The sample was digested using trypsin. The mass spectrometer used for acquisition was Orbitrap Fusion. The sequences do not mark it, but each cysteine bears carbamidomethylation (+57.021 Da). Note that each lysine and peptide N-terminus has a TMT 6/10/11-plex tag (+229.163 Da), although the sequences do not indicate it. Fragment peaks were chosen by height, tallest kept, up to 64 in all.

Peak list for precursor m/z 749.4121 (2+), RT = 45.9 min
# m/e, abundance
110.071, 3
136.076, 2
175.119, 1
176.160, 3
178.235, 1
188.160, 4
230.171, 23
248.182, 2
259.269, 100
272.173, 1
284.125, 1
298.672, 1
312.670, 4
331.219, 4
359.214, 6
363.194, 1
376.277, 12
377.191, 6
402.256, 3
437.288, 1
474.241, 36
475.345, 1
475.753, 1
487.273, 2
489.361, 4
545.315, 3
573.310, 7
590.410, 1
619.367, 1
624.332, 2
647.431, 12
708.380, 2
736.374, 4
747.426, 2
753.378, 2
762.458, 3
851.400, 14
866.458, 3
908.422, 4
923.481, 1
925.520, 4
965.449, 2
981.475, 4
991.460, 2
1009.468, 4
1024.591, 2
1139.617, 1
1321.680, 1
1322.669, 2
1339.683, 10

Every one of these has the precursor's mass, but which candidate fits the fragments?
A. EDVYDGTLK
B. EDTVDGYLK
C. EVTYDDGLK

A, EDVYDGTLK. Ion types: b and y; matched: 15 for A, 7 for B and 5 for C.

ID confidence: high
Peak assignments: 136.076 [imm(Y)], 230.171 [whole tag], 331.219 [a1], 359.214 [b1], 376.277 [y1], 474.241 [b2], 489.361 [y2], 545.315 [a3], 573.310 [b3], 590.410 [y3], 647.431 [y4], 708.380 [a4], 736.374 [b4], 762.458 [y5], 851.400 [b5], 908.422 [b6], 925.520 [y6], 981.475 [a7], 991.460 [b7-H2O], 1009.468 [b7], 1024.591 [y7], 1139.617 [y8]